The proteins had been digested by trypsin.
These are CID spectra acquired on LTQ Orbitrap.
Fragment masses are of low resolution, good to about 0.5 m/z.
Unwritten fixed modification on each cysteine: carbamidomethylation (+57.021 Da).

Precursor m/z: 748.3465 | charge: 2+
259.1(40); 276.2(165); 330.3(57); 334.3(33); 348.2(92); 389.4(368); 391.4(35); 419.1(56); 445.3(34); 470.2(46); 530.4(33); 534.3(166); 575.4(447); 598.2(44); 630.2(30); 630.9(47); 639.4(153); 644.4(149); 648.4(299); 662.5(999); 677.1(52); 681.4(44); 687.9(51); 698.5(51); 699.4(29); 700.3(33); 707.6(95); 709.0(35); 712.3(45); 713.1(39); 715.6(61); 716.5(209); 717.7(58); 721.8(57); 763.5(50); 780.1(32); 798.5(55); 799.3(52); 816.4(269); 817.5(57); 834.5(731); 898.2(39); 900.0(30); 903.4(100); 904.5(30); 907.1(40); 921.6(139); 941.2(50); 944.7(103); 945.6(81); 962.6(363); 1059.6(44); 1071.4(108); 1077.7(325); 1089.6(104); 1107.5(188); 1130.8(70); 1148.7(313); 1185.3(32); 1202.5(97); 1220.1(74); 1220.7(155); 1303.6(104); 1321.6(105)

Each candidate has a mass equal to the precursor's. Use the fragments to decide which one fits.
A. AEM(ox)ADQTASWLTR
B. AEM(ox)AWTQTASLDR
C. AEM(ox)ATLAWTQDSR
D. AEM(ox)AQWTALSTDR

A, which is AEM(ox)ADQTASWLTR.

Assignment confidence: firm
Interpreted peaks: [(276.2, "y(2)"), (330.3, "b(3)-H2O"), (348.2, "b(3)"), (389.4, "y(3)"), (391.4, "a(4)"), (534.3, "b(5)"), (575.4, "y(4)"), (639.4, "y(11)-H2O^2"), (644.4, "b(6)-H2O"), (648.4, "y(11)^2"), (662.5, "y(5)"), (715.6, "y(6)-H2O"), (716.5, "y(6)-NH3"), (717.7, "y(6)-NH3 M+1"), (763.5, "b(7)"), (816.4, "b(8)-H2O"), (834.5, "y(7)"), (903.4, "b(9)-H2O"), (921.6, "b(9)"), (962.6, "y(8)"), (1059.6, "y(9)-H2O"), (1077.7, "y(9)"), (1089.6, "b(10)-H2O"), (1107.5, "b(10)"), (1148.7, "y(10)"), (1220.7, "b(11)"), (1303.6, "b(12)-H2O"), (1321.6, "b(12)")]